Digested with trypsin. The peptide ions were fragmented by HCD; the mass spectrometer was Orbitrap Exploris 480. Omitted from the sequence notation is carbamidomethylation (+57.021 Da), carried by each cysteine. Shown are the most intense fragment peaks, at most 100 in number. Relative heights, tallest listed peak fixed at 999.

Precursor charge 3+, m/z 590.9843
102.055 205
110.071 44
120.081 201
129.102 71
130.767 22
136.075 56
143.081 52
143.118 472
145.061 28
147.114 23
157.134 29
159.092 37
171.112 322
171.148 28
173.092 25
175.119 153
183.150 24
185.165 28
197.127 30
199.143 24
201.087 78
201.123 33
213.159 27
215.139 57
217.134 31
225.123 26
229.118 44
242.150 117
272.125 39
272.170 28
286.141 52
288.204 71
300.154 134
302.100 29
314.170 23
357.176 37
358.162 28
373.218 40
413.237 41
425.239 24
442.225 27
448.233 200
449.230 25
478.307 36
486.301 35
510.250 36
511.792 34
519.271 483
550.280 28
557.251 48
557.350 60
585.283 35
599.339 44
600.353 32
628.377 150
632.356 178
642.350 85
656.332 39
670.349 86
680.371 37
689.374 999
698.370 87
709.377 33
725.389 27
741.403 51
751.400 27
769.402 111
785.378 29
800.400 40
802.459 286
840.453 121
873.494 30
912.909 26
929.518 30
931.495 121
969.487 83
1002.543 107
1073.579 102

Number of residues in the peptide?
17 amino acid residues.

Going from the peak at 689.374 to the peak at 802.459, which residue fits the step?
A difference of 113.085 is observed; it matches leucine or isoleucine (L/I), residue mass 113.084.

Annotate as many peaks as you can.
y1 +R (175.119), y2 +I (288.204), y3 +C (448.233), y4 +A (519.271), y5 +L (632.356), y6 +G (689.374), y7 +L (802.459), y8 +E (931.495), y9 +A (1002.543), y10 +A (1073.579), b2 +AV (171.112), b3 +E (300.154), b4 +L (413.237), b6 +DG (585.283), b7 +L (698.370), b8 +A (769.402), b9 +A (840.453), b10 +E (969.487), b5-18 (510.250), b7-18 (680.371), b8-18 (751.400), a2 (143.118), int. AA (143.081), int. AE-28 (173.092), int. AE (201.087), int. VE-28 (201.123), int. VE (229.118), int. GLA (242.150), int. AAE (272.125), int. LDG (286.141), int. AEL (314.170), int. DGLA (357.176), int. ELD (358.162), E immonium (102.055)

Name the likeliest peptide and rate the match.
AVELDGLAAELGLACIR
ID confidence: 99%